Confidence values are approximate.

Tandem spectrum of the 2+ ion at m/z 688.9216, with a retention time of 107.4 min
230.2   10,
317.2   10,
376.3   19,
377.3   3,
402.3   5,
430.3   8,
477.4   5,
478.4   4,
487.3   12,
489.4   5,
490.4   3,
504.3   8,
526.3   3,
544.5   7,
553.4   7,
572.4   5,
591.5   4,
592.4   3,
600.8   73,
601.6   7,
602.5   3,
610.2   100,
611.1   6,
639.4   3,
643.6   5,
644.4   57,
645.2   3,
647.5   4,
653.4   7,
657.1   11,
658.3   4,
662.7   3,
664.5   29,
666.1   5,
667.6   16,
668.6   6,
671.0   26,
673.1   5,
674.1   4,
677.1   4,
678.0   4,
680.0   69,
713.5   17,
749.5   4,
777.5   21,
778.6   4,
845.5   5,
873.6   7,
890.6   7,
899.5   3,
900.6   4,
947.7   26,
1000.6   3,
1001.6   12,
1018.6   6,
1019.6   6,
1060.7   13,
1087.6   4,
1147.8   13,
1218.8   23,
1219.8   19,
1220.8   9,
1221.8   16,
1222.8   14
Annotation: [(376.3, "y1"), (504.3, "y2"), (664.5, "y3"), (777.5, "y4"), (890.6, "y5"), (947.7, "y6"), (1060.7, "y7"), (317.2, "b1"), (430.3, "b2"), (487.3, "b3"), (713.5, "b5"), (1001.6, "b7"), (647.5, "y3-NH3"), (402.3, "a2"), (845.5, "a6"), (680.0, "parent-H2O^2+"), (377.3, "y1 isotope"), (778.6, "y4 isotope")]
Match: [+229.1629]-SLGLLC[+57.0215]QK[+229.1629] [99%]
PTMs: a TMT 6/10/11-plex tag on the N-terminus, carbamidomethylation on C6 and a TMT 6/10/11-plex tag on K8; Elemental formula: C55[13C]8H111N13[15N]2O16S; Matched intensity: 34%; Bond coverage: 7 of 7; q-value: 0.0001; From protein: Transcription factor E2F7 (E2F7, Q96AV8); Residues: 146-153; Protein's organism: Homo sapiens; Neutral mass: 1375.829 Da

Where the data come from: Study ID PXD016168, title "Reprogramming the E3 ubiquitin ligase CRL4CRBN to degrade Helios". The sample analysed here came from Homo sapiens. Sample details: run type: fraction series; strain: Jurkat; material: cells; health: T-cell acute lymphoblastic leukemia cell line; time: 4 hours; tmt channels: vehicle (DMSO) x3, ALV1 1 µM, ALV2 1 µM; fraction: 19. Digestion protease: trypsin. MS2 spectra: CID, acquired on Orbitrap Fusion Lumos. Fragment m/z values are accurate only to about 0.5.